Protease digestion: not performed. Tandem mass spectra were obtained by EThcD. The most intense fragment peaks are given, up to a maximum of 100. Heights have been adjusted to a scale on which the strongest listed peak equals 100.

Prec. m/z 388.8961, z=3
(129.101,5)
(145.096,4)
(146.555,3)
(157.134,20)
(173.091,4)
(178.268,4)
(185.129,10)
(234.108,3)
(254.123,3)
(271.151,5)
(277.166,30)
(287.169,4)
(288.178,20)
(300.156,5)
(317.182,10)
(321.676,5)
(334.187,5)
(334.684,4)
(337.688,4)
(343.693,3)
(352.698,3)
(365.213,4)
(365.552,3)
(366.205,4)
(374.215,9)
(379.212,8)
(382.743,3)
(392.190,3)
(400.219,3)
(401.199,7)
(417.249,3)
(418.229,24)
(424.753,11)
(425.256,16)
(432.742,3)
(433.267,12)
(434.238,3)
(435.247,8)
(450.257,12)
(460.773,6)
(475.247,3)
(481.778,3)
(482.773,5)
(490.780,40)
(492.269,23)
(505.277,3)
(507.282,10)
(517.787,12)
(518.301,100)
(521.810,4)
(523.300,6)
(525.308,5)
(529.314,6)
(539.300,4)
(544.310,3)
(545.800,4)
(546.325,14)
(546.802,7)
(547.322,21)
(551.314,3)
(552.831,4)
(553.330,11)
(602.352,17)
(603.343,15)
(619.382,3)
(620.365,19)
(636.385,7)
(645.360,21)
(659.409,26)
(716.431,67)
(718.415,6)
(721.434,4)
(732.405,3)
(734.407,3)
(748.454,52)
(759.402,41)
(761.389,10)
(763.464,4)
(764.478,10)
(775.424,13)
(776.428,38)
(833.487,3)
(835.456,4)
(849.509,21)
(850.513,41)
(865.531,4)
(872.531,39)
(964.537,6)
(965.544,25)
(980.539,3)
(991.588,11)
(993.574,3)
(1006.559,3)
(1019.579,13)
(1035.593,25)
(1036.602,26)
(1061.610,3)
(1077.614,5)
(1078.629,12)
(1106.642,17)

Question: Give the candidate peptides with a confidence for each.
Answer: ALDTKIGRYK
Match confidence: confident, 99%

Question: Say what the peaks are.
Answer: 129.101 is y1-H2O; 157.134 is a2; 185.129 is b2; 300.156 is b3; 317.182 is c3; 382.743 is y6^2; 401.199 is b4; 418.229 is c4; 424.753 is y7-NH3^2; 425.256 is z7^2; 433.267 is y7^2; 450.257 is z3; 481.778 is y8-H2O^2; 482.773 is z8^2; 490.780 is y8^2; 507.282 is z4; 518.301 is c9^2; 523.300 is y4; 546.325 is c5; 547.322 is y9^2; 620.365 is z5; 636.385 is y5; 659.409 is c6; 716.431 is c7; 748.454 is z6; 764.478 is y6; 849.509 is z7; 850.513 is z7+H; 865.531 is y7; 872.531 is c8; 964.537 is z8; 965.544 is z8+H; 980.539 is y8; 1035.593 is c9; 1036.602 is c9 M+1; 1077.614 is z9; 1078.629 is z9+H

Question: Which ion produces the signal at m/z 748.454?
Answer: The ion observed at m/z 748.454 is z6. It represents the last 6 residues (KIGRYK), charge 1+.

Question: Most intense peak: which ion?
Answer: Assignment for m/z 518.301: c9^2, i.e. the first 9 residues (ALDTKIGRY), charge 2+.

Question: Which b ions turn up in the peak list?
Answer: b2, b3 and b4.